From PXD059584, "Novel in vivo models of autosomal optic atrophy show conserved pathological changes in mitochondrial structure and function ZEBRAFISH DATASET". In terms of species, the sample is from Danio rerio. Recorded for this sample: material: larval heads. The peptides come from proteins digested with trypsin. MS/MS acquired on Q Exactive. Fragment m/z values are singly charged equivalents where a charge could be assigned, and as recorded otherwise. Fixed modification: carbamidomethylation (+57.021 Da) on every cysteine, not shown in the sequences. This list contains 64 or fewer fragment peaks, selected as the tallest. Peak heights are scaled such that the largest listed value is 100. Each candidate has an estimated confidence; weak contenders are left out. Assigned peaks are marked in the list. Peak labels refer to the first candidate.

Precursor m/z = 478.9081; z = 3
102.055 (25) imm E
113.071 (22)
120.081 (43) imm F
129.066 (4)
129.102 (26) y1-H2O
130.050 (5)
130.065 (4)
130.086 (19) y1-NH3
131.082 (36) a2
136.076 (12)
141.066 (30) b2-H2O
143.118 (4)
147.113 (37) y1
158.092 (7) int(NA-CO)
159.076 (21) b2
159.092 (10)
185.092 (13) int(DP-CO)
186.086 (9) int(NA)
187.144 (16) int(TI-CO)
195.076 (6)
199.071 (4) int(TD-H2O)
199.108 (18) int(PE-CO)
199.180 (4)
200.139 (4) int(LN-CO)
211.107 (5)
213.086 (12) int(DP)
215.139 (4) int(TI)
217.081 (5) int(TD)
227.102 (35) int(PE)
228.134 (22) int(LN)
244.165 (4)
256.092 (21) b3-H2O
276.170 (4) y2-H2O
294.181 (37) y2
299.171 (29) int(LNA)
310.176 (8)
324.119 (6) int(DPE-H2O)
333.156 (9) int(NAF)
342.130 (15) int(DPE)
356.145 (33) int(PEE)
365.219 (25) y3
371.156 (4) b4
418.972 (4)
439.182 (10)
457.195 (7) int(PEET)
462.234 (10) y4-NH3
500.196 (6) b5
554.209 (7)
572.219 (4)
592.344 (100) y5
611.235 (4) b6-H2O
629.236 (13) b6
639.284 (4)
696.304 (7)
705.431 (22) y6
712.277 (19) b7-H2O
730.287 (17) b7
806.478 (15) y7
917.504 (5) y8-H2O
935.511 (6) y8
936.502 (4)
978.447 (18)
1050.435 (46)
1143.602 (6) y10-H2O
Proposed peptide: GTDPEETILNAFK
Chance of being right: 0.99
Mods: none | Calculated monoisotopic mass: 1433.7038 Da | Precursor error: -0.9 ppm | Source protein: Myosin regulatory light chain 10 (myl10, Q567X8) | Species: Danio rerio | Residues the ladder does not order: G1-T2, D3-P4, L9-N10